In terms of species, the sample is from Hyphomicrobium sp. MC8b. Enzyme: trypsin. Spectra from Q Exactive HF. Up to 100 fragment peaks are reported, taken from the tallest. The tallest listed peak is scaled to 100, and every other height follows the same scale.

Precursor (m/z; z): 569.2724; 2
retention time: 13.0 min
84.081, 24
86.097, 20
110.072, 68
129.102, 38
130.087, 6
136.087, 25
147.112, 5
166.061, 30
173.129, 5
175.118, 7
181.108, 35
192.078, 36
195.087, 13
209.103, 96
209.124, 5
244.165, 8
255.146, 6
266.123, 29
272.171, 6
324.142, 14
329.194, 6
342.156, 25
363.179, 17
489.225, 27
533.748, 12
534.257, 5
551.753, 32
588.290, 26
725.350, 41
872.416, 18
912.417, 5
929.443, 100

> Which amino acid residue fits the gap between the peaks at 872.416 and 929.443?
They sit 57.027 apart, and that matches glycine (G) (residue mass 57.021).

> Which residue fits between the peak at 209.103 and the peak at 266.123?
The separation is 57.020, consistent with glycine (G) at residue mass 57.021.

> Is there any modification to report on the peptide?
Yes. To report: carbamidomethylation on C7.

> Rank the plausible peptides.
AHGFHVC(cam)GPR
Certainty: 99%

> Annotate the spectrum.
y1 (175.118) | y2 (272.171) | y3 (329.194) | y4 (489.225) | y5 (588.290) | y6 (725.350) | y6^2 (363.179) | y7 (872.416) | y8 (929.443) | y9^2 (533.748) | b2 (209.103) | b3 (266.123) | y2-17 (255.146) | y8-17 (912.417) | a2 (181.108) | int(HG) (195.087) | int(HGF) (342.156) | imm. H (110.072)

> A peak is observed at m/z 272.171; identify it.
m/z 272.171 corresponds to y2, i.e. the last 2 residues (PR), charge 1+.

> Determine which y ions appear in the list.
y1, y2, y3, y4, y5, y6, y7, y8 and y9.

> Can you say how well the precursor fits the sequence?
Referenced to the computed m/z of 569.2722, the error is +0.4 ppm.